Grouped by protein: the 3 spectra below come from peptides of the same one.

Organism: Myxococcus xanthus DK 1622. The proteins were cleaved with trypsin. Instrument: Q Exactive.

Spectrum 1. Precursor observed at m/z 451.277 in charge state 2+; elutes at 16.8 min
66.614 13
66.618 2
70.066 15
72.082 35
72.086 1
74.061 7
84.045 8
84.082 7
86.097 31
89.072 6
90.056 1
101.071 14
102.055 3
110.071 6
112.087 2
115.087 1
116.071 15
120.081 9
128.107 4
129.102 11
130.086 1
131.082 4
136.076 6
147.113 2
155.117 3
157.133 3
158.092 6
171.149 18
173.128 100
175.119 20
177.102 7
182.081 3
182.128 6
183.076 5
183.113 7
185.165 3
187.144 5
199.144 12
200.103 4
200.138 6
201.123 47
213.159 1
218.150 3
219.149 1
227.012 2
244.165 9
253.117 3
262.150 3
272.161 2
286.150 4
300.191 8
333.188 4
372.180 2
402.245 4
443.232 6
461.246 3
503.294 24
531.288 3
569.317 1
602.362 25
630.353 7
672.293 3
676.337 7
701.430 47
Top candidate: TVVVTVQR
Estimated probability: 99%
Annotated peaks: y1 = 175.12; y3 = 402.25; y4 = 503.29; y5 = 602.36; y6 = 701.43; b2 = 201.12; b3 = 300.19; y1-NH3 = 158.09; y2-NH3 = 286.15; b2-H2O = 183.11; a1 = 74.06; a2 = 173.13; int VV-CO = 171.15; int VV = 199.14; imm(V) = 72.08; imm(Q-NH3) = 84.05; imm(Q) = 101.07; imm(R-NH3) = 112.09

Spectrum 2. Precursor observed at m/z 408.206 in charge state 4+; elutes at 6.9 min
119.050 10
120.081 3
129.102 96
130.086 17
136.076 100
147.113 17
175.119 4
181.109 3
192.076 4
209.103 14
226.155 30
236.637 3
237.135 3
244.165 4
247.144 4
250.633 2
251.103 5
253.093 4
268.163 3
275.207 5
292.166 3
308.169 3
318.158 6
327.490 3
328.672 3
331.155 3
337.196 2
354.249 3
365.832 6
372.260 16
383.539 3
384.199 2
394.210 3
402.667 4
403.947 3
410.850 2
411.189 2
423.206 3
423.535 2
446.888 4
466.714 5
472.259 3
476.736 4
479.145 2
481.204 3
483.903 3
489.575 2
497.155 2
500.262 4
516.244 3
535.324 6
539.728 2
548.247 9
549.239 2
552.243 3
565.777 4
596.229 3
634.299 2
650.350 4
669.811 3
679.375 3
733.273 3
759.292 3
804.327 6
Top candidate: YKAHVEDHDYPKK
Estimated probability: 99%
Annotated peaks: y1 = 147.11; y2 = 275.21; y3 = 372.26; y4 = 535.32; y4^2 = 268.16; y5 = 650.35; y6^2 = 394.21; y8^2 = 516.24; y9^2 = 565.78; y10^3 = 423.21; y11^3 = 446.89; b2 = 292.17; b4 = 500.26; b4^2 = 250.63; b8^3 = 327.49; b9^2 = 548.25; b9^3 = 365.83; y1-H2O = 129.10; y1-NH3 = 130.09; y3-H2O = 354.25; b9-NH3^2 = 539.73; p-NH3^4 = 403.95; int AH-CO = 181.11; int AH = 209.10; int PK = 226.16; int HV = 237.14; int DH = 253.09; int KAH = 337.20; int HVED = 481.20; imm(Y) = 136.08

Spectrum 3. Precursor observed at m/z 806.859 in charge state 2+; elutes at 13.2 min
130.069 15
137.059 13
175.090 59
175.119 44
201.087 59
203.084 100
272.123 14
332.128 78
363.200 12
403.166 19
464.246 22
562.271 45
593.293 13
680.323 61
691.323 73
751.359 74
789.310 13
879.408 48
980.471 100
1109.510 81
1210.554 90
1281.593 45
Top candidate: MAEATETQASETSTR
Estimated probability: 99%
Annotated peaks: y1 = 175.12; y3 = 363.20; y4 = 464.25; y5 = 593.29; y6 = 680.32; y7 = 751.36; y8 = 879.41; y9 = 980.47; y10 = 1109.51; y11 = 1210.55; y12 = 1281.59; b2 = 203.08; b3 = 332.13; b4 = 403.17; a2 = 175.09; int AE = 201.09; int AEA = 272.12

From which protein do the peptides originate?
Small ribosomal subunit protein uS17 (rpsQ, Q1D766).

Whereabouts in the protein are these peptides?
MAEATETQASETSTR (5-19), TVVVTVQR (37-44), YKAHVEDHDYPKK (61-73).

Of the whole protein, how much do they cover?
33%, that is 36 of 108 residues.